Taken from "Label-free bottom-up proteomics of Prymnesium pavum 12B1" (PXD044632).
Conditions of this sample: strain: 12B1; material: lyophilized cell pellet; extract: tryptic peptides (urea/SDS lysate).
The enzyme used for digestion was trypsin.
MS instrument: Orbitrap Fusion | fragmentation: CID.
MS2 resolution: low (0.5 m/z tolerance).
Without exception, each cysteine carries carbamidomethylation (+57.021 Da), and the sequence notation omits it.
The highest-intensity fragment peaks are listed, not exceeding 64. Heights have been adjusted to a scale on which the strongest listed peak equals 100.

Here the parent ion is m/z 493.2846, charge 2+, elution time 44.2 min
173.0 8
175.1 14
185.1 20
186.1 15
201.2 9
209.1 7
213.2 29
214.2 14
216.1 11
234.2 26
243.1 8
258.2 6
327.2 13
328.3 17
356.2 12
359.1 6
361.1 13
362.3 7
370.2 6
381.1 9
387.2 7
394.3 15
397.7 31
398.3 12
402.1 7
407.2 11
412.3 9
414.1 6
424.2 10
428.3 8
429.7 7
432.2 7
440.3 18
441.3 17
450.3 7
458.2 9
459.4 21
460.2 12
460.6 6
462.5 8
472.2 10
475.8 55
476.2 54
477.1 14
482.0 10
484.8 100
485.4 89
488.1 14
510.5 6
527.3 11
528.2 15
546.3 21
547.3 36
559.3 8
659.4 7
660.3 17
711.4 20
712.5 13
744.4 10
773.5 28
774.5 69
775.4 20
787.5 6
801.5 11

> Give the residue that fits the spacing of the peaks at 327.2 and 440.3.
Observed difference: 113.1. Matching residue: leucine or isoleucine (L/I). Residue mass: 113.1.

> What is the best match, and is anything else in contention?
VLNLSPTNK
Match probability: 99%
Runners-up: none

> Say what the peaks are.
ion	m/z
b2	213.2
y7	773.5
y4	459.4
y5	546.3
a2	185.1
b4	440.3
b3	327.2
b5	527.3
y2-18	243.1
y6	659.4
y3	362.3
y7(2+)	387.2
b5-17	510.5

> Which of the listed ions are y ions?
y3, y4, y5, y6 and y7.

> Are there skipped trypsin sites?
None.

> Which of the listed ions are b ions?
b2, b3, b4 and b5.